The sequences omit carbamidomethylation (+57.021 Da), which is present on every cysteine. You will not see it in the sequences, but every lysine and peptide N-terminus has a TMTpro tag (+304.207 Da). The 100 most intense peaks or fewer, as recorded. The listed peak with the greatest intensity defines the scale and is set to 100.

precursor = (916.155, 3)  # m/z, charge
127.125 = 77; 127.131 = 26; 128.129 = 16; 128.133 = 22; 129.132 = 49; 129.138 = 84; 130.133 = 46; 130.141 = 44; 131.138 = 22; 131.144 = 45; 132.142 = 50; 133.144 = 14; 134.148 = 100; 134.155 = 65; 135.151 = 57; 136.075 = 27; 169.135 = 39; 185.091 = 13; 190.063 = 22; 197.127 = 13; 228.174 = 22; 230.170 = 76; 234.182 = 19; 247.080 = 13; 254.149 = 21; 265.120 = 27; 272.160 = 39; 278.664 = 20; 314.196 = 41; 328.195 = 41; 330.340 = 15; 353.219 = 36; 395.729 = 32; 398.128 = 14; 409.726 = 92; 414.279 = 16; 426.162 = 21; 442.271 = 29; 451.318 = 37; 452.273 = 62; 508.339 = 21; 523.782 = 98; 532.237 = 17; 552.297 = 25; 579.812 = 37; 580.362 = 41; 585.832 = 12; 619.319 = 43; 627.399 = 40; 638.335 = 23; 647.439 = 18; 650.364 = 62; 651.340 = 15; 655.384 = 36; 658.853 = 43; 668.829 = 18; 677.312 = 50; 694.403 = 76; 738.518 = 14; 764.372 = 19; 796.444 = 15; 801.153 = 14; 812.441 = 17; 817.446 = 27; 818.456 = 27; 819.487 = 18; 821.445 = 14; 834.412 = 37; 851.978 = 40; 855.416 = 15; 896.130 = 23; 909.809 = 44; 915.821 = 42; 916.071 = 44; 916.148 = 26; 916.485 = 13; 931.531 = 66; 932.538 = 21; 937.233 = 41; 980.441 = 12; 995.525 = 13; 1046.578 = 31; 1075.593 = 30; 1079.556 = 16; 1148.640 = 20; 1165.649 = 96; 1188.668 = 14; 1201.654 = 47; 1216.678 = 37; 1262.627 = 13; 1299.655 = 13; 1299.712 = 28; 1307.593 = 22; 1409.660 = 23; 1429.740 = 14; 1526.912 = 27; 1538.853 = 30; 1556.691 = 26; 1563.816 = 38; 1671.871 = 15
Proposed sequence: HNVYIN(deam)GITYTPVSSTNEK
Assignment confidence: confident
Calculated mass: 2745.4471 Da
Matched intensity: 54%
Cleavages seen: 13 of 18
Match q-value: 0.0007
Species: Homo sapiens
Neutral mass: 2745.443 Da
Peak annotations: 127.125 [tag reporter], 127.131 [tag reporter], 128.129 [tag reporter], 128.133 [tag reporter], 129.132 [tag reporter], 129.138 [tag reporter], 130.133 [tag reporter], 130.141 [tag reporter], 131.138 [tag reporter], 131.144 [tag reporter], 132.142 [tag reporter], 133.144 [tag reporter], 134.148 [tag reporter], 134.155 [tag reporter], 135.151 [tag reporter], 136.075 [Imm-Y], 254.149 [internal GIT-H2O], 272.160 [internal GIT], 278.664 [b(2)++], 328.195 [b(3)++], 409.726 [b(4)++], 414.279 [a(1)+], 442.271 [b(1)+], 451.318 [y(1)+], 523.782 [b(6)++], 552.297 [b(7)++], 580.362 [y(2)+], 627.399 [a(3)+], 650.364 [b(9)-H2O++], 655.384 [b(3)+], 694.403 [y(3)+], 818.456 [b(4)+], 931.531 [b(5)+], 932.538 [b(5)+ M+1], 1046.578 [b(6)+], 1165.649 [y(8)+], 1188.668 [a(8)+], 1216.678 [b(8)+], 1299.712 [b(9)-H2O+], 1429.740 [y(10)+], 1563.816 [b(11)-H2O+]

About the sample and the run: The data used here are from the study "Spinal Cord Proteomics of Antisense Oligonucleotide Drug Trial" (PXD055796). Source organism: Homo sapiens. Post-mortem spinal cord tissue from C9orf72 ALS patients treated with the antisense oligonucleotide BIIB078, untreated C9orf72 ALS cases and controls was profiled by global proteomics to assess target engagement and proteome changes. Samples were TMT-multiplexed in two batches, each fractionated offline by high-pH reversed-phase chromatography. Conditions of this sample: run type: fraction series; material: spinal cord tissue; extract: high-pH reversed-phase peptide fraction; fraction: 87. The protein sample was treated with trypsin for digestion. The instrument was Orbitrap Astral, and the fragmentation method was HCD.